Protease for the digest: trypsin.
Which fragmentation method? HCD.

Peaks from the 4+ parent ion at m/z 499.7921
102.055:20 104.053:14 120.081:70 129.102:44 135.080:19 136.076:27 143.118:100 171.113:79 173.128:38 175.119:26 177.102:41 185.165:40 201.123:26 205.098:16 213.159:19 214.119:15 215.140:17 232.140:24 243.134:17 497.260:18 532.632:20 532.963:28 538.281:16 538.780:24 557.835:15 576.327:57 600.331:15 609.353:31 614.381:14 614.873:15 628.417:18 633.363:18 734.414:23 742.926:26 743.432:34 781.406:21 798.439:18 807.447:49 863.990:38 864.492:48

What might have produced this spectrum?
VAVLEQEIKDKDQLVLR
Match confidence: 99%

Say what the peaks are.
* 102.055 = Imm-E
* 143.118 = a2
* 171.113 = b2
* 175.119 = y1
* 185.165 = internal VL-28
* 213.159 = internal VL
* 215.140 = internal LE-28
* 243.134 = internal LE
* 557.835 = y9^2
* 576.327 = y14^3
* 609.353 = y15^3
* 614.381 = y10^2
* 628.417 = y5
* 734.414 = y12-17^2
* 742.926 = y12^2
* 743.432 = y6
* 798.439 = y13-18^2
* 807.447 = y13^2
* 863.990 = y14^2
* 864.492 = b8-18